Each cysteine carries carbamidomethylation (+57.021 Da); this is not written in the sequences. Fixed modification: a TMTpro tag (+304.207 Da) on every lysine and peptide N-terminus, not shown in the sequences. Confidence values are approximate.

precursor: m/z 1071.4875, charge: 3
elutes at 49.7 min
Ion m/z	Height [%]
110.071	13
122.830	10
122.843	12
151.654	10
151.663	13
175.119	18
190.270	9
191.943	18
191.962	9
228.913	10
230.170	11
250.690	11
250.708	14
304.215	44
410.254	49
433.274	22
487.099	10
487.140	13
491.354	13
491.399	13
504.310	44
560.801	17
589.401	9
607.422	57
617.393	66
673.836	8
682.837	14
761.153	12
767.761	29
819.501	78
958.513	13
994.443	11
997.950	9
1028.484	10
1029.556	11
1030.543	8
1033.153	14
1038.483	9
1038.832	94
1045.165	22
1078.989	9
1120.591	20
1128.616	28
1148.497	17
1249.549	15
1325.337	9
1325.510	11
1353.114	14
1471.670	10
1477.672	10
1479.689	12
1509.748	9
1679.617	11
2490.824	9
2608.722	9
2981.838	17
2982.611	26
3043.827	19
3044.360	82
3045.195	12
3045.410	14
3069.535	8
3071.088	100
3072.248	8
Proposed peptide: QAIPEDAVHEDS[Phospho]GDEDGEDPDKR
Estimated confidence: almost certain
PTMs: phosphorylation on S12
Elemental formula: C117[13C]14H205N32[15N]4O55P
Precursor error: -1.0 ppm
Explained intensity: 51%
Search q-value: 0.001
Organism: Mus musculus
Specificity: one end was not made by the enzyme
Order not shown by the fragments: P4-D6, H9-D11, S12-G13, E15-D16, G17-D19, P20-D21
Annotated peaks:
175.119  y1
607.422  y2
304.215  y2^2
819.501  y4
410.254  y4^2
1120.591  y7
560.801  y7^2
682.837  y9^2
1479.689  y10
433.274  b1
504.310  b2
617.393  b3
958.513  b6
1029.556  b7
1128.616  b8
1509.748  b11
673.836  y9-H2O^2
1078.989  y17-H3PO4^2
1249.549  y20-H3PO4^2
997.950  b16-H3PO4^2
1148.497  b19-H3PO4^2
589.401  a3
1038.832  parent-H3PO4^3
110.071  immonium H

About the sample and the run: The sample derives from Mus musculus. The sample: material: whole brain; time: postnatal day 21; extract: phosphopeptide immunoaffinity enrichment. The protease here was trypsin. Acquisition details: instrument Orbitrap Fusion, fragmentation HCD.